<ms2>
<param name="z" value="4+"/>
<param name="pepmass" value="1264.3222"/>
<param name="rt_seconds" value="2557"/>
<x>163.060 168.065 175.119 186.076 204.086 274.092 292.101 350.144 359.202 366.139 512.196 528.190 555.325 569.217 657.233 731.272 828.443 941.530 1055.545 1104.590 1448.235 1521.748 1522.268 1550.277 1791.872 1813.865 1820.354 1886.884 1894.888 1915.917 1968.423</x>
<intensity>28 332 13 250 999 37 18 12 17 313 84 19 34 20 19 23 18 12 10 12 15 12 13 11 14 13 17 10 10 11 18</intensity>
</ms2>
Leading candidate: no reliable match
Precursor neutral mass: 5053.260 Da

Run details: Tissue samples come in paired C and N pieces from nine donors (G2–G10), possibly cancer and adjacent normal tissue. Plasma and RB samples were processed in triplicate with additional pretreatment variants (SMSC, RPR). Protease for the digest: trypsin. Precursors were fragmented using HCD.